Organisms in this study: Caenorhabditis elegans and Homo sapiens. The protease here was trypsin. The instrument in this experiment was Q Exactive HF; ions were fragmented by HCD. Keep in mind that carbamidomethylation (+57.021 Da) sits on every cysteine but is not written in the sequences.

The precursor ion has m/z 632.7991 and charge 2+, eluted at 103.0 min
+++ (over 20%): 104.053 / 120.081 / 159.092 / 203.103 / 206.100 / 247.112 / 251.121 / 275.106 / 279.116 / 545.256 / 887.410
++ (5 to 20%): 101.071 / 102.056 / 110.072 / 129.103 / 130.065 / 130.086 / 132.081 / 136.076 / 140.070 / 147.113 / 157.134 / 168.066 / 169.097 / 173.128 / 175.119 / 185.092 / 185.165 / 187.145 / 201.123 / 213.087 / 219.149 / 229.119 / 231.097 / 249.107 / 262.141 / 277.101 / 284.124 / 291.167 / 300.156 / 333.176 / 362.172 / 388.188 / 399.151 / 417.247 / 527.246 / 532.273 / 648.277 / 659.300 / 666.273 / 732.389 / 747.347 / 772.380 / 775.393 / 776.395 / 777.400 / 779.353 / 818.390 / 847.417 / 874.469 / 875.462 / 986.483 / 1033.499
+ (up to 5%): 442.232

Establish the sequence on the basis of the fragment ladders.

The neutral mass is 1263.584 Da for the 2+ precursor at m/z 632.7991.

y fragments, read from the C-terminus, starting with one water and one proton (19.018):
y1 147.113: +128.095 = K
y2 262.141: +115.028 = D
y3 333.176: +71.035 = A
y5 545.256: +212.080 = a mass that would fit D + P
y6 659.300: +114.044 = N
y7 772.380: +113.080 = L/I
y8 887.410: +115.030 = D
y9 986.483: +99.073 = V
What remains between the final y ion and the whole peptide (MH+)? 278.11 = a mass that would fit D + Y, or F + M

That gives <gap 278.11>VDLN<gap 212.080>ADK; these steps do not settle the rest. L stands for leucine or isoleucine, which have the same mass.

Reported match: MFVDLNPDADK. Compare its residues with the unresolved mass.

Gap 278.11 -> MF (278.109)
Gap 212.080 -> PD (212.080)
Calculated mass 1263.581 Da; observed 1263.584 Da.

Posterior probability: 0.99
Ions assigned: {"Imm-M": 104.05, "Imm-F": 120.08, "y1-H2O": 129.10, "y1-NH3": 130.09, "y1": 147.11, "a2": 251.12, "y2": 262.14, "b2": 279.12, "int PDA": 284.12, "y3": 333.18, "int FVD": 362.17, "int PDAD": 399.15, "int VDLN": 442.23, "y5-H2O": 527.25, "y5": 545.26, "y6": 659.30, "y7": 772.38, "y8": 887.41, "y9": 986.48}